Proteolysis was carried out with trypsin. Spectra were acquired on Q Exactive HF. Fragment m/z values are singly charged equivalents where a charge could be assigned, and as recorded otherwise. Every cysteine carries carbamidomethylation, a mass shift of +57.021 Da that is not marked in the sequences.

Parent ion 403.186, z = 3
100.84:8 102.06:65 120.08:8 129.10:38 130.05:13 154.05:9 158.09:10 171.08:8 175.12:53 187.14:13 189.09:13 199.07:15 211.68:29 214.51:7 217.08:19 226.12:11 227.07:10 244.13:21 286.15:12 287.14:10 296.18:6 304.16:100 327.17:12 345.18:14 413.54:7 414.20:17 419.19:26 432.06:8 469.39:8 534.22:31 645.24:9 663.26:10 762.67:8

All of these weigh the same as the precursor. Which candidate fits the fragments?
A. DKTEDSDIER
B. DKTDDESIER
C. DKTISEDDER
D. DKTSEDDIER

It's C: DKTISEDDER. b and y ions that find a matching peak: 4 for A, 4 for B, 7 for C and 4 for D.

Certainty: 0.98
Peak identities: 102.06 = imm E | 158.09 = y1-NH3 | 175.12 = y1 | 189.09 = int. SE-CO | 199.07 = int. SE-H2O | 217.08 = int. SE | 226.12 = b2-H2O | 244.13 = b2 | 286.15 = y2-H2O | 287.14 = y2-NH3 | 304.16 = y2 | 327.17 = b3-H2O | 345.18 = b3 | 419.19 = y3 | 534.22 = y4 | 663.26 = y5